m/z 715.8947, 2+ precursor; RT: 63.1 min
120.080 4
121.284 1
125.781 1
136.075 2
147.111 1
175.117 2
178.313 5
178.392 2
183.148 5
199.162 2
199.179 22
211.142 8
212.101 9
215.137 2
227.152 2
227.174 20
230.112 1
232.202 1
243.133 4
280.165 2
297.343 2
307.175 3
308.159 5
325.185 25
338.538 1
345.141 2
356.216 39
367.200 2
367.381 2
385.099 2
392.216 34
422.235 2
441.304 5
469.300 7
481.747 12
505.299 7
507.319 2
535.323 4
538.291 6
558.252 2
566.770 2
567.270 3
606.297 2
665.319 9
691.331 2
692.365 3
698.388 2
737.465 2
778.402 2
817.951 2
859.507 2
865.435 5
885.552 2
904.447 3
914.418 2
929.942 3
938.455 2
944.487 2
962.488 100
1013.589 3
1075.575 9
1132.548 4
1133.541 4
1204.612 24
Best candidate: IIELPSISSSSAAR - 99%
Precursor mass error: -2.0 ppm | Measured neutral mass: 1429.775 Da | Residues the ladder does not order: S8-A13
Labelled peaks: y10+ (962.488) | b3+ (356.216) | y12+ (1204.612) | a2+ (199.179) | b2+ (227.174) | y10++ (481.747) | int SAA-H2O (212.101) | y11+ (1075.575) | y7+ (665.319) | int LP (211.142) | b4+ (469.300) | y11++ (538.291) | int LP-CO (183.148) | y9+ (865.435) | a4+ (441.304) | int IE (243.133) | y1+ (175.117) | int IE-CO (215.137) | y8+ (778.402) | int SAA (230.112)

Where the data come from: The study covers Yarrowia lipolytica and Rhodotorula toruloides. Experimental condition: strain: IFO0880; material: cells; method: label-free data-dependent acquisition, Orbitrap Fusion Lumos. Digestion was done with trypsin. Frag. method: HCD.